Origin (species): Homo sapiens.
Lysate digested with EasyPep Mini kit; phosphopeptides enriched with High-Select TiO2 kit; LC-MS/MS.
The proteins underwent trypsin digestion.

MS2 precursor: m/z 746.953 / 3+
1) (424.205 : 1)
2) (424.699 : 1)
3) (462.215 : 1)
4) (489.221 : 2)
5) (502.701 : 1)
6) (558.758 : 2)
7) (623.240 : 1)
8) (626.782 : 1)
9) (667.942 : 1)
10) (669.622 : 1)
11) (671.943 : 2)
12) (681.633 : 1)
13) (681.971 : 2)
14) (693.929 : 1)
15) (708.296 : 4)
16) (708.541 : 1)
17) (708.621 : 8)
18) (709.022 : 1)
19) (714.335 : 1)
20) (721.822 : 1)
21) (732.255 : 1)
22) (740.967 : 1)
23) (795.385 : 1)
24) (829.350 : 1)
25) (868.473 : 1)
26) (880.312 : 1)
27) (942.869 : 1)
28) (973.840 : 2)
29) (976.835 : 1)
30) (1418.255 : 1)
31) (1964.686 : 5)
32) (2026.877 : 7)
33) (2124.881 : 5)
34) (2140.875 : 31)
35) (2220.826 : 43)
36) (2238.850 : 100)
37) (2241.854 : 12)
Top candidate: QKEEEEAT[Phospho]AS[Phospho]ERNDADEK, probability 0.60; else something unlisted, probability 0.40
Measured neutral mass: 2237.837 Da
Peak assignments: {"y4": 462.22, "y7++ +RND": 424.21, "y10-H3PO4++": 558.76, "y16-H2O": 1964.69, "y16-H3PO4++": 942.87, "b14-H2O++": 880.31, "b16-NH3++": 973.84, "prec": 2238.85}